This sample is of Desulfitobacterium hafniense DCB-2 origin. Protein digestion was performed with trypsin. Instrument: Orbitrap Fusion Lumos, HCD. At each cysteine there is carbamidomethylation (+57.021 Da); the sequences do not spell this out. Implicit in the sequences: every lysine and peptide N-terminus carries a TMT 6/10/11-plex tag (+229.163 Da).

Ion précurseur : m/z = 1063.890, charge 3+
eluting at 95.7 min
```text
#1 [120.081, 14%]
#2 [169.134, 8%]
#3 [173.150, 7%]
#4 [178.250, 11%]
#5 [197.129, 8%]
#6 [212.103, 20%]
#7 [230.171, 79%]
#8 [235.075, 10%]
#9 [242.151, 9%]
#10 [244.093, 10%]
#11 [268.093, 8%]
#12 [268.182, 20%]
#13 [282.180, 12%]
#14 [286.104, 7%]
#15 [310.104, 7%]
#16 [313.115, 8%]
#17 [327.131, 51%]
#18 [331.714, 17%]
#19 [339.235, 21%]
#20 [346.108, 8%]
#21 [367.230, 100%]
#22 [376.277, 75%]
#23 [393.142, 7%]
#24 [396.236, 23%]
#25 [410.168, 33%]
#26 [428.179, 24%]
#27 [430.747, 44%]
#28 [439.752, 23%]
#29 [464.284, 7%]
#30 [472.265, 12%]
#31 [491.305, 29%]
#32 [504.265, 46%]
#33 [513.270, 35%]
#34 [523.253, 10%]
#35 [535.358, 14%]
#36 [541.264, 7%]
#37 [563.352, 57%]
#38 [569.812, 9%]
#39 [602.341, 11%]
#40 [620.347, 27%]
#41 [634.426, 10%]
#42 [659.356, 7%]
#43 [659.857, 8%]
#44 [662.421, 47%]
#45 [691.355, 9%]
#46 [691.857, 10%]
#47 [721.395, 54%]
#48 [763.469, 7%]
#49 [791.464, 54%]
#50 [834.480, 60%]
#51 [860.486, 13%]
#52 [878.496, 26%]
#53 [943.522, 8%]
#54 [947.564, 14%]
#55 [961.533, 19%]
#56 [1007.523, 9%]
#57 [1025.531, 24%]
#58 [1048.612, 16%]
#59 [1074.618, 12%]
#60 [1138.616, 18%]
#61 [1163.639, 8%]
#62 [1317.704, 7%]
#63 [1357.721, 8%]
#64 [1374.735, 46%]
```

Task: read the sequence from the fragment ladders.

The precursor sits at m/z 1063.890 with charge 3+, so the neutral mass is 3188.648 Da.

y ladder as read from the C-terminus, with water plus a proton (19.018) as the base:
y1 376.277: +357.259 = K(+229.16)
y2 491.305: +115.028 = D
y3 620.347: +129.042 = E
y4 721.395: +101.048 = T
y5 834.480: +113.085 = L/I
y6 947.564: +113.084 = L/I
y7 1048.612: +101.048 = T
y8 1163.639: +115.027 = D
y10 1374.735: +211.096 = a mass that would fit N + P
Delta mass, final y ion to intact peptide (MH+): 1814.92 = residues left unassigned

b series (read from the N-terminus; start 1.007, a proton):
b1 367.230: +366.223 = H with the terminal +229.16
b2 464.284: +97.054 = P
b3 563.352: +99.068 = V
b4 662.421: +99.069 = V
b5 791.464: +129.043 = E
b6 878.496: +87.032 = S
b7 1025.531: +147.035 = M(+15.99)
b8 1138.616: +113.085 = L/I

Between the cleavages of b 1138.616 and y 1374.735, by the precursor mass: 677.31 = residues left unassigned

Combined: HPVVESM(ox)L{677.31}{211.096}DTLLTEDK. These steps give only the mass of each gap. Each L may be isoleucine.

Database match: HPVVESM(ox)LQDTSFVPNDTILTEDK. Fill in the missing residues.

- QDTSFV: calculated 677.302, observed 677.31
- PN: calculated 211.096, observed 211.096
The peptide's calculated mass is 3188.632 Da.

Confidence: 99%
Annotation:
imm. F 120.08
PV-CO internal 169.13
PV internal 197.13
PN internal 212.10
whole tag 230.17
SM(ox) internal 235.08
LQ internal 242.15
QD internal 244.09
b3 2+ 282.18
PND internal 327.13
b4 2+ 331.71
a1 339.24
b1 367.23
y1 376.28
b5 2+ 396.24
PNDT internal 428.18
b6-H2O 2+ 430.75
b6 2+ 439.75
b2 464.28
y2 491.31
b7-H2O 2+ 504.27
b7 2+ 513.27
a3 535.36
PNDTI internal 541.26
b3 563.35
b8 2+ 569.81
y3-H2O 602.34
y3 620.35
a4 634.43
b4 662.42
b10 2+ 691.36
b10 2+ M+1 691.86
y4 721.40
a5 763.47
b5 791.46
y5 834.48
b6-H2O 860.49
b6 878.50
y6 947.56
b7-CH4SO 961.53
b7-H2O 1007.52
b7 1025.53
y7 1048.61
b8-CH4SO 1074.62
b8 1138.62
y8 1163.64
b10-CH4SO 1317.70
y10-NH3 1357.72
y10 1374.74